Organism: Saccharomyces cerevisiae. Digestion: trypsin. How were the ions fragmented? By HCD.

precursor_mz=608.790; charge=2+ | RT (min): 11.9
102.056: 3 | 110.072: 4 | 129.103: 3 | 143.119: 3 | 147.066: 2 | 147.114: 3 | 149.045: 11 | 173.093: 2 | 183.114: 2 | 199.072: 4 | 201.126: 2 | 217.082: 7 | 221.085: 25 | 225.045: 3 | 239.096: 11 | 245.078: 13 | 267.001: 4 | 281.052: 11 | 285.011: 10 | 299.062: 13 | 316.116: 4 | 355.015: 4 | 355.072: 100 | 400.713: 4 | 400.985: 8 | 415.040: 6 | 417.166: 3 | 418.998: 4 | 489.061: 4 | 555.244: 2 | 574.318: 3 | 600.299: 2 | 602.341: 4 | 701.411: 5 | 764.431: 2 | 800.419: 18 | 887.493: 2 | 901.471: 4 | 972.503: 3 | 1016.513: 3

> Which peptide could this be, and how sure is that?
N(+0.98)EATPEAEQVK
Confidence in the match: 98%

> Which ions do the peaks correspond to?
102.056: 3 E immonium | 110.072: 4 unassigned | 129.103: 3 y1-H2O | 143.119: 3 unassigned | 147.066: 2 unassigned | 147.114: 3 y1 | 149.045: 11 unassigned | 173.093: 2 unassigned | 183.114: 2 unassigned | 199.072: 4 unassigned | 201.126: 2 unassigned | 217.082: 7 a2 | 221.085: 25 unassigned | 225.045: 3 unassigned | 239.096: 11 unassigned | 245.078: 13 b2 | 267.001: 4 unassigned | 281.052: 11 unassigned | 285.011: 10 unassigned | 299.062: 13 unassigned | 316.116: 4 b3 | 355.015: 4 unassigned | 355.072: 100 unassigned | 400.713: 4 y7++ | 400.985: 8 unassigned | 415.040: 6 unassigned | 417.166: 3 b4 | 418.998: 4 unassigned | 489.061: 4 unassigned | 555.244: 2 unassigned | 574.318: 3 y5 | 600.299: 2 unassigned | 602.341: 4 unassigned | 701.411: 5 unassigned | 764.431: 2 unassigned | 800.419: 18 y7 | 887.493: 2 unassigned | 901.471: 4 y8 | 972.503: 3 y9 | 1016.513: 3 unassigned

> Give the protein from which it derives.
Protein ZEO1 (ZEO1, Q08245), residues 46 to 56.

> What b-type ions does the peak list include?
b2, b3 and b4.

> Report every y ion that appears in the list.
y1, y5, y7, y8 and y9.

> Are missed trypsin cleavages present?
Count: 0.